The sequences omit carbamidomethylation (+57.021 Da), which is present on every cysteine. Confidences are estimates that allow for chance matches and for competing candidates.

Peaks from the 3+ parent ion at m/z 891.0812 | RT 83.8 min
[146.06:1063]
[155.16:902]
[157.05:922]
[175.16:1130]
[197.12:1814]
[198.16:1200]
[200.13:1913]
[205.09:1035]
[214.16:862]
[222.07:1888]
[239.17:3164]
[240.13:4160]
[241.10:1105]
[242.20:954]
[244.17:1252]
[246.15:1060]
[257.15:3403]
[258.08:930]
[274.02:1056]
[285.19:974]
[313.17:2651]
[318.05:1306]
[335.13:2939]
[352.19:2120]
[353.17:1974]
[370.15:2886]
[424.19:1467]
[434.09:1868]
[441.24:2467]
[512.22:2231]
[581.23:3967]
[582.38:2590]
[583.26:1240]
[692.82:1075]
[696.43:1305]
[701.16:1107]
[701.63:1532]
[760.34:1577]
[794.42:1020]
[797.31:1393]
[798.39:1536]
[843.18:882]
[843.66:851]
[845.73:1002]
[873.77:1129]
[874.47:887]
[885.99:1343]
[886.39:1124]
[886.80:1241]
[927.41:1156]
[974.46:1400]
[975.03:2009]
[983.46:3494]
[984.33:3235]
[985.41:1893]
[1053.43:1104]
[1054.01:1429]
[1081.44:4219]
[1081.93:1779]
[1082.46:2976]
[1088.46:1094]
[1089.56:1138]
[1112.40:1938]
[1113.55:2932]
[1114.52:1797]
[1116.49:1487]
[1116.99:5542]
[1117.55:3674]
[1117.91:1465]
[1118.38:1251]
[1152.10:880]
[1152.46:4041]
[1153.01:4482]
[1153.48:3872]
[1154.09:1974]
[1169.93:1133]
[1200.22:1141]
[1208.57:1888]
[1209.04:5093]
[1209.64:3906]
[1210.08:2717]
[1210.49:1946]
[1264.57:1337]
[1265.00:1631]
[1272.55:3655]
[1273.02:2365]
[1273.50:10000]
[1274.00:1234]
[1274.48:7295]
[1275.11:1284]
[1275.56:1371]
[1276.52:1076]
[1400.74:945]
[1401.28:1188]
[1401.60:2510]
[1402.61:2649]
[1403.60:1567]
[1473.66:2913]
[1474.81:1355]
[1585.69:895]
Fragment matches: 175.16: y1, 239.17: b2-H2O, 240.13: b2-NH3, 257.15: b2, 285.19: b6^2, 335.13: y2, 352.19: b3-H2O, 370.15: b3, 434.09: y3, 441.24: b4, 512.22: b5, 581.23: y4, 696.43: y5, 794.42: b9-H2O, 797.31: y6, 927.41: b10, 983.46: y8, 1112.40: y9, 1272.55: y10
Candidate: KQLAAGGVSDCLAKCEGETDFVCR (0.99)
Modified residues: only the fixed ones; Chemical formula: C109H179N33O39S3; Monoisotopic mass: 2670.2200 Da; Precursor error: +0.7 ppm; Backbone bonds with an ion: 15 of 23; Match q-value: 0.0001; Neutral mass: 2670.222 Da; Order taken from the database: K1-Q2, G7-D10, C11-K14, G17-E18

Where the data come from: This one is from Mus musculus. Protease: trypsin. The fragment scans are low resolution (about ±0.5 m/z).